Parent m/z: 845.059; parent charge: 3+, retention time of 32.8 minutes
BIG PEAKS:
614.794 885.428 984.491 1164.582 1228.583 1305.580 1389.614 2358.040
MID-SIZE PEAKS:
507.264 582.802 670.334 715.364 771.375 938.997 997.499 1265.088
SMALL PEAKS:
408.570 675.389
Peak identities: 885.428 (y7); 1305.580 (b12); 1164.582 (y10-CH4SO); 1228.583 (y10); 984.491 (y8); 614.794 (y10 2+); 771.375 (y6); 507.264 (y4); 670.334 (y5)
Possible identities: {"IYEAHVGMSSTEPM[+15.9949]VNTYANFR": "highly likely"}
PTMs: oxidation on M14; Molecular formula: C110H165N29O36S2; Backbone bonds with an ion: 6 of 21; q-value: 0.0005; Precursor neutral mass: 2532.155 Da; Order not fixed by the main ion series: I1-E12, P13-M14, A19-R22

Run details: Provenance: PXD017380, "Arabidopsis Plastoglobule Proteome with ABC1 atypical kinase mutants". Species of origin: Arabidopsis thaliana. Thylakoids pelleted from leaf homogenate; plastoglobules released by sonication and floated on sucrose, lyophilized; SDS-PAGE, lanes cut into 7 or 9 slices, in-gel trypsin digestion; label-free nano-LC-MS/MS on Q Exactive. Experimental condition: strain: Col-0; time: 2.5 weeks growth; medium: soil, 16 hour photoperiod. Digestion of the proteins employed trypsin. Spectra from Q Exactive.